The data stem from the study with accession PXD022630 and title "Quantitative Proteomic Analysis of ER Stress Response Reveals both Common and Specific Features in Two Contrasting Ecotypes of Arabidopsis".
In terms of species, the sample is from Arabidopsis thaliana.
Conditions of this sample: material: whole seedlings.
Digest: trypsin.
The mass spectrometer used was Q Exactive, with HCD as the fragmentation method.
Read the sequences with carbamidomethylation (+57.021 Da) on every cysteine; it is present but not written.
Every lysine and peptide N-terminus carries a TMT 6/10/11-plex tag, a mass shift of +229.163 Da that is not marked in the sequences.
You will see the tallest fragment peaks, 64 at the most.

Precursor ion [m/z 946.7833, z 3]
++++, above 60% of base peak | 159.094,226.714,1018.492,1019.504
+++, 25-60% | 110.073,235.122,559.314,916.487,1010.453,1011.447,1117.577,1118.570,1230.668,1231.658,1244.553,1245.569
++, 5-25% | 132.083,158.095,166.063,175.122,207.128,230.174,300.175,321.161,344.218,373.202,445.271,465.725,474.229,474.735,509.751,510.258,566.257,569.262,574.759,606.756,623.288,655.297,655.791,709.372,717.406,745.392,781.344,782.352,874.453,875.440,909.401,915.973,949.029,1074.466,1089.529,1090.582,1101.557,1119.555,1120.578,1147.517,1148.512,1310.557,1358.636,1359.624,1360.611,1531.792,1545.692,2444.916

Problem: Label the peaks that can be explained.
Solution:
y1 175.122
y4 569.262
y8 1074.466
b1 344.218
b2 445.271
b3 559.314
b4 745.392
b7 1018.492
b8 1117.577
b9 1230.668
y1-NH3 158.095
y2-NH3 321.161
y6-CH4SO 781.344
y7-CH4SO 909.401
y8-CH4SO 1010.453
y9-CH4SO 1147.517
b13-NH3^2 874.453
a4 717.406
Imm-H 110.073
Imm-W 159.094
whole tag 230.174
y8-CH4SO M+1 1011.447
b7 M+1 1019.504
b8 M+1 1118.570
b8 M+2 1119.555
y9-CH4SO M+1 1148.512
b9 M+1 1231.658

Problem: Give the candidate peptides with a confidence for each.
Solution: NTNWSDAVLWNPHTQM[Oxidation]EACYR
Est. probability: 99%

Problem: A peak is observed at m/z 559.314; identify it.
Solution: Assignment for m/z 559.314: b3, i.e. the first 3 residues (NTN), charge 1+.

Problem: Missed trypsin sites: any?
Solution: None were missed.

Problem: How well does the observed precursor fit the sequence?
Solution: m/z calculated: 946.7690. Resulting error: +15.1 ppm.

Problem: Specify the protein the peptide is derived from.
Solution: glucose-6-phosphate 1-epimerase (At5g66530, Q9FJY6), residues 257 to 277; the same sequence is also encoded elsewhere (other genes: 2).